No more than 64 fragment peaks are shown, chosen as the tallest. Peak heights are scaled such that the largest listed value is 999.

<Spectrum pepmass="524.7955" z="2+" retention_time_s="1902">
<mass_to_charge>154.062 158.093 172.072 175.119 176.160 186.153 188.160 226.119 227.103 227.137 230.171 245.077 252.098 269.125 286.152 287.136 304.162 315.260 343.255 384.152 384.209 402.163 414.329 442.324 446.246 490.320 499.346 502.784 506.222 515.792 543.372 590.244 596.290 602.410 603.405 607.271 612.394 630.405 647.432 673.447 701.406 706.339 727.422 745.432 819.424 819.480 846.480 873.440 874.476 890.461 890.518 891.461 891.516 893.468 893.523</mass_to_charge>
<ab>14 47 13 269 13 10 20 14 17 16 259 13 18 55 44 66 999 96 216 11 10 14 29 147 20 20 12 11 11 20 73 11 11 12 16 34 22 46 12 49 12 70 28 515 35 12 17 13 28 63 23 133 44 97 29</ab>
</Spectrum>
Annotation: 175.119 -> y1 +R | 304.162 -> y2 +E | 506.222 -> y4 +SD | 607.271 -> y5 +T | 706.339 -> y6 +V | 343.255 -> b1 +(tmt)-L | 442.324 -> b2 +V | 543.372 -> b3 +T | 630.405 -> b4 +S | 745.432 -> b5 +D | 874.476 -> b6 +E | 158.093 -> y1-NH3 | 286.152 -> y2-H2O | 287.136 -> y2-NH3 | 402.163 -> y3-NH3 | 590.244 -> y5-NH3 | 612.394 -> b4-H2O | 727.422 -> b5-H2O | 315.260 -> a1 | 414.329 -> a2 | 602.410 -> a4 | 846.480 -> a6 | 515.792 -> precursor-H2O++ | 245.077 -> internal DE | 230.171 -> cleaved tag
Interpretation: (tmt)-LVTSDER
Estimated confidence: 99%
Modified residues: a TMT 6/10/11-plex tag on the N-terminus
Elemental formula: C41[13C]4H78N11[15N]O16
Mass error: +0.1 ppm
Protein's organism: Drosophila melanogaster
Order not shown by the fragments: none

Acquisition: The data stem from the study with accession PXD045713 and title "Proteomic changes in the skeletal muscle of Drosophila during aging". Derived from Drosophila melanogaster. The sample: run type: fraction series; strain: w1118; material: thorax (skeletal muscle), male; mixed conditions: age 1 week and 8 weeks; fraction: 14. Digestion of the proteins employed trypsin. The mass spectrometer used was Orbitrap Fusion, with HCD as the fragmentation method.